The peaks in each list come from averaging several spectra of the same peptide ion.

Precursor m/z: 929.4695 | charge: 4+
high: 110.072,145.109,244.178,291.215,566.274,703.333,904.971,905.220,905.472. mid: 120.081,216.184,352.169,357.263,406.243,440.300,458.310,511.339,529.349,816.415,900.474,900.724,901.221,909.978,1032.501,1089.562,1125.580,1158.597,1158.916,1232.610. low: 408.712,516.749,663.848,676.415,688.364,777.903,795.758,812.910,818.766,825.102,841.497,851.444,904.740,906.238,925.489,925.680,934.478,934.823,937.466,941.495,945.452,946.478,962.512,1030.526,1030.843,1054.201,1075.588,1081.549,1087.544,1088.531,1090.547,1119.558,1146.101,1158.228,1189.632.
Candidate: (+144.10)-VITAFNDGLNHLDS(+79.97)LK(+144.10)GTFASLSELHC(+57.02)DK(+144.10) (60%); else (+144.10)-VITAFNDGLNHLDSLK(+144.10)GT(+79.97)FASLSELHC(+57.02)DK(+144.10) (25%); else (+144.10)-VITAFNDGLNHLDSLK(+144.10)GTFAS(+79.97)LSELHC(+57.02)DK(+144.10) (10%)
Localization is not certain.
Protein's organism: Mus musculus
Annotated peaks for the first candidate:
mz,ion
291.22,y(1)
406.24,y(2)
566.27,y(3)
703.33,y(4)
352.17,y(4)(2+)
816.42,y(5)
408.71,y(5)(2+)
945.45,y(6)
1032.50,y(7)
516.75,y(7)(2+)
1232.61,y(9)
937.47,y(22)(3+)
244.18,b(1)
357.26,b(2)
458.31,b(3)
529.35,b(4)
676.42,b(5)
962.51,b(8)
1075.59,b(9)
1189.63,b(10)
663.85,b(11)(2+)
777.90,b(13)(2+)
1089.56,y(17)-H3PO4(2+)
1146.10,y(18)-H3PO4(2+)
440.30,b(3)-H2O
511.34,b(4)-H2O
216.18,a(1)
904.97,precursor-H3PO4(4+)
110.07,immonium H
120.08,immonium F
145.11,whole tag
905.22,precursor-H3PO4(4+)+i
905.47,precursor-H3PO4(4+)+2i

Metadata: Sample: Mus musculus. MS/MS fragmentation: HCD.